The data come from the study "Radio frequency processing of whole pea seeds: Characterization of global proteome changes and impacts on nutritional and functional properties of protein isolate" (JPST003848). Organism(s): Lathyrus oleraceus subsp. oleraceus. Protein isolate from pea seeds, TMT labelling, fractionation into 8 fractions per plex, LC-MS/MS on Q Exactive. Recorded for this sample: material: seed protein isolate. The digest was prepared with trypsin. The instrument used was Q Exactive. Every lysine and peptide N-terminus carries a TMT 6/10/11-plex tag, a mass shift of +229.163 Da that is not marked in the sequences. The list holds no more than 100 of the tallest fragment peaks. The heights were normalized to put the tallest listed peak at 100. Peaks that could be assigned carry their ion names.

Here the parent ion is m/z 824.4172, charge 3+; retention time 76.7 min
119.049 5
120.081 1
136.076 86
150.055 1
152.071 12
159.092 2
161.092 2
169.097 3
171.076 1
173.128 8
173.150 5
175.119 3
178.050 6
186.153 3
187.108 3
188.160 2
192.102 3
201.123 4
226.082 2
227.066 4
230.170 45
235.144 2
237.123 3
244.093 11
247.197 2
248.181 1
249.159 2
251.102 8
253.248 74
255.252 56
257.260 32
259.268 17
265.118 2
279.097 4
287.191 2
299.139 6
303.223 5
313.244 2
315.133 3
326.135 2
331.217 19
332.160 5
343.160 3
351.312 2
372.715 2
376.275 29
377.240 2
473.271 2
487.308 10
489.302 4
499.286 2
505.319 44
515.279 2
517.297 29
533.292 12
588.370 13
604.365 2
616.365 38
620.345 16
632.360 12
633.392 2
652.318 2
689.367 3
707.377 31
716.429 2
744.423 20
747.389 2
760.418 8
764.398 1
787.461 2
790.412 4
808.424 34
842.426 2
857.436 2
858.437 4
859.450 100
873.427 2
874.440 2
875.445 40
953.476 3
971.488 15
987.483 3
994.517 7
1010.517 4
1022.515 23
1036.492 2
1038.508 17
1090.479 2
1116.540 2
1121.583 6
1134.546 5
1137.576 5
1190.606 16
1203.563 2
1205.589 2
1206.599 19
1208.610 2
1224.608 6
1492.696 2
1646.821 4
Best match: none found
Precursor neutral mass: 2470.230 Da